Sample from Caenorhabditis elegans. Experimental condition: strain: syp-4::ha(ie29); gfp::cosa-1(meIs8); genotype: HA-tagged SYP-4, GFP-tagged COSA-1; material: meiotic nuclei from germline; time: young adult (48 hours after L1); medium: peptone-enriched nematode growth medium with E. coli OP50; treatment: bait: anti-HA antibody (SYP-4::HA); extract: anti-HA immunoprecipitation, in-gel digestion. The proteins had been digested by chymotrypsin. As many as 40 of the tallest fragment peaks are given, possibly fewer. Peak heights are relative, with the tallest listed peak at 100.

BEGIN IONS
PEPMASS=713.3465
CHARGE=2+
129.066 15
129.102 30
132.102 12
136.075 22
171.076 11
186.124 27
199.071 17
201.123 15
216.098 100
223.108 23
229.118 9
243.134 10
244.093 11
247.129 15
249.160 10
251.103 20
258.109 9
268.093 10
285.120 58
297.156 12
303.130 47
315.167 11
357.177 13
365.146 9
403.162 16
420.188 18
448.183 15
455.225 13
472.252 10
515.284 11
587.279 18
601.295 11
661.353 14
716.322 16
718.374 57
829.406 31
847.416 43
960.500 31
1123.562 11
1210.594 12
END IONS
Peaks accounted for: y1 (132.102), immonium Y (136.075), int GK (186.124), b2-NH3 (199.071), b2 (216.098), int SY-CO (223.108), y2-H2O (229.118), int LE (243.134), int QD (244.093), y2 (247.129), int SY (251.103), b3-H2O (285.120), int EGK-H2O (297.156), b3 (303.130), int EGK (315.167), y3-H2O (357.177), int NSY (365.146), b4-H2O (448.183), y6 (661.353), y7 (718.374), y8-H2O (829.406), y8 (847.416), y9 (960.500), y10 (1123.562), y11 (1210.594)
First choice: TNSYLEGKSAQDL, 99%
Mods: none; Formula: C60H96N16O24; Calculated monoisotopic mass: 1424.6783 Da; Share of listed intensity explained: 75%; Cleavages seen: 8 of 12; Protein match: Protein disulfide-isomerase 1 (pdi-1, Q17967); Protein positions: 339-351; Species: Caenorhabditis elegans; Neutral mass: 1424.678 Da